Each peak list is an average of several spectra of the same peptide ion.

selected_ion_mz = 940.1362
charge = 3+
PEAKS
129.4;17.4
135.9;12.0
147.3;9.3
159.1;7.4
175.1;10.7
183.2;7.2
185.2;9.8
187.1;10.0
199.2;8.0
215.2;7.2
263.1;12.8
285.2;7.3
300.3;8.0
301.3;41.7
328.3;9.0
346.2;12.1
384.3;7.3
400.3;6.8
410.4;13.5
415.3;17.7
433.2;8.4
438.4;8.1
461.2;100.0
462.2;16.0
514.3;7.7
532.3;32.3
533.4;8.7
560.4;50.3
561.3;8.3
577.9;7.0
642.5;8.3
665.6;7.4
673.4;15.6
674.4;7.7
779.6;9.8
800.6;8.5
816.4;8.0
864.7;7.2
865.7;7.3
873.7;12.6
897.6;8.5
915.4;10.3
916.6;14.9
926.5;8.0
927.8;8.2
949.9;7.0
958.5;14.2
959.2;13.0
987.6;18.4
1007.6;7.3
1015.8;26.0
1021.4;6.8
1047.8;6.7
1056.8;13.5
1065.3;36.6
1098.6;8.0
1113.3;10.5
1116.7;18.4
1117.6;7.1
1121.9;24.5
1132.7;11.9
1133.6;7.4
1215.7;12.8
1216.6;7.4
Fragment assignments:
147.3	y1 +K
301.3	y3 +PG
438.4	y4 +H
779.6	y7 +NNL
987.6	y9 +AH
1116.7	y10 +E
1215.7	y11 +V
873.7	y15 2+
958.5	y17 2+ +GI
1015.8	y18 2+ +N
1065.3	y19 2+ +V
1121.9	y20 2+ +I
897.6	y24 3+
187.1	y2-NH3
1098.6	y10-H2O
864.7	y15-H2O 2+
199.2	b2-NH3
346.2	b3-NH3
461.2	b4-NH3
560.4	b5-NH3
673.4	b6-NH3
916.6	y8 or b16 2+
462.2	b4-NH3 isotope
561.3	b5-NH3 isotope
674.4	b6-NH3 isotope
1117.6	y10 isotope
1216.6	y11 isotope
Likeliest peptide: QSFDVIVNGIEQC(cam)IVEAHNNLHPGK (near certain, 99%)
Modified residues: carbamidomethylation on C13; Elemental formula: C122H192N36O39S; Intensity explained: 58%; Bonds covered: 13 of 24

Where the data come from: The biological source of the sample is Zea mays. Precursors were fragmented using HCD. Expect fragment mass errors of up to 0.5 m/z.